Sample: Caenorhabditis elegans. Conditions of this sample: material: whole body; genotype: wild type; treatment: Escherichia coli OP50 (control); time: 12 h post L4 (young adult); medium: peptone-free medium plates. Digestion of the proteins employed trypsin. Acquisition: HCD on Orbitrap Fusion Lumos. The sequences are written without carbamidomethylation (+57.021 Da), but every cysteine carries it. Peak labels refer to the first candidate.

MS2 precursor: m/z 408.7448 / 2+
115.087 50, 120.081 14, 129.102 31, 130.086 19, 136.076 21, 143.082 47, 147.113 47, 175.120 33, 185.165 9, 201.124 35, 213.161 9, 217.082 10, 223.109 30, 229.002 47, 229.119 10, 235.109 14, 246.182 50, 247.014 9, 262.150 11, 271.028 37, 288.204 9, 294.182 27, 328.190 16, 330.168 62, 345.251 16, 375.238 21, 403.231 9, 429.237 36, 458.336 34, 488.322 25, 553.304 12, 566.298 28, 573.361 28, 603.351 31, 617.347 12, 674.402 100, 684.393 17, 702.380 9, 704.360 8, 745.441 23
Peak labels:
147.113 → y1
246.182 → y2
345.251 → y3
458.336 → y4
573.361 → y5
674.402 → y6
745.441 → y7
143.082 → b2
129.102 → y1-H2O
130.086 → y1-NH3
553.304 → b6-H2O
115.087 → a2
185.165 → internal LV-CO
201.124 → internal DL-CO
213.161 → internal LV
217.082 → internal TD
229.119 → internal DL
328.190 → internal DLV
330.168 → internal TDL
429.237 → internal TDLV
Best match: AATDLVVK (99%)
Mass error: -0.3 ppm
Share of listed intensity explained: 61%
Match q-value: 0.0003
Protein match: Adenine phosphoribosyltransferase (aprt-1, P91455)
Species: Caenorhabditis elegans
Order not fixed by the main ion series: none